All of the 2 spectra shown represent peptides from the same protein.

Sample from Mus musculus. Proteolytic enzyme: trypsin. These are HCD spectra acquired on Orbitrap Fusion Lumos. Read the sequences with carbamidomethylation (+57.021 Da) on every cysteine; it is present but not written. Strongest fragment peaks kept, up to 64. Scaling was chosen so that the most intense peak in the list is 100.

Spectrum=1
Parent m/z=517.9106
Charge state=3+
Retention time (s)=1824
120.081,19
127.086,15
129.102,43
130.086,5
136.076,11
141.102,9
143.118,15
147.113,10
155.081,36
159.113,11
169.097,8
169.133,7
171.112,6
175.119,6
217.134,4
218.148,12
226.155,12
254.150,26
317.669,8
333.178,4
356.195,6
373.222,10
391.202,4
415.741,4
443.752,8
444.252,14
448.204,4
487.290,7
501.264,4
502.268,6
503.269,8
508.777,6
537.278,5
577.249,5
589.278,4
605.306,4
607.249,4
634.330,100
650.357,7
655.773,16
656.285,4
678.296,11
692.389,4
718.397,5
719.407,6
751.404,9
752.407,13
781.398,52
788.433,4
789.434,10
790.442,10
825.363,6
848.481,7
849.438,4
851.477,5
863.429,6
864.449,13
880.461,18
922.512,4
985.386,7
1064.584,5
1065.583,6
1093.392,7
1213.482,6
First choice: IKPPMCFTEDDAK
Confidence in the match: very strong, 99%
Assignments: {"y1": 147.113, "y2": 218.148, "y3": 333.178, "y4": 448.204, "y5": 577.249, "y6": 678.296, "y7": 825.363, "y8": 985.386, "y10": 1213.482, "y10^2": 607.249, "y11^2": 655.773, "y1-18": 129.102, "y1-17": 130.086, "Imm-F": 120.081}

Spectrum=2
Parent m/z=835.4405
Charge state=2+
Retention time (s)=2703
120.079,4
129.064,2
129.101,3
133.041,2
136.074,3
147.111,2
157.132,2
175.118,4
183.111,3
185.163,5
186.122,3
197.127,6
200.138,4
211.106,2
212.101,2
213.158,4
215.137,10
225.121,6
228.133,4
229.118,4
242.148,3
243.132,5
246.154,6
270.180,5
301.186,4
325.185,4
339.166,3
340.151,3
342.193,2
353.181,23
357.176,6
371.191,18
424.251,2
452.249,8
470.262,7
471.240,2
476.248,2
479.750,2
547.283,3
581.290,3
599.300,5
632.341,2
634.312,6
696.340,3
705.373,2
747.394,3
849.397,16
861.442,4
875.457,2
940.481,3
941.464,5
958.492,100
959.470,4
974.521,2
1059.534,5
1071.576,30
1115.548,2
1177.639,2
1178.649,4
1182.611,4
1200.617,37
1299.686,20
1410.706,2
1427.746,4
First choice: EIQVELPNLSATEAR
Confidence in the match: very strong, 99%
Assignments: {"y1": 175.118, "y2": 246.154, "y4": 476.248, "y5": 547.283, "y6": 634.312, "y7": 747.394, "y8": 861.442, "y9": 958.492, "y9^2": 479.750, "y10": 1071.576, "y11": 1200.617, "y12": 1299.686, "y13": 1427.746, "b2": 243.132, "b3": 371.191, "b4": 470.262, "b5": 599.300, "y9-18": 940.481, "y9-17": 941.464, "y9-17^2": 471.240, "y11-18": 1182.611, "y13-17": 1410.706, "y13-18^2": 705.373, "b2-18": 225.121, "b3-18": 353.181, "b4-18": 452.249, "b5-18": 581.290, "a2": 215.137, "internal QV-28": 200.138, "internal VE-18": 211.106, "internal PN": 212.101, "internal QV": 228.133, "internal VE": 229.118, "internal IQ": 242.148, "internal LPN": 325.185, "internal QVE-18": 339.166, "internal QVE": 357.176}

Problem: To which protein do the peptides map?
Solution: Ethanolamine-phosphate phospho-lyase (Etnppl, Q8BWU8).

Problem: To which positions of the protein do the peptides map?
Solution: IKPPMCFTEDDAK (411-423), EIQVELPNLSATEAR (461-475).

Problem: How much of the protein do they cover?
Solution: 28/499 residues (6%).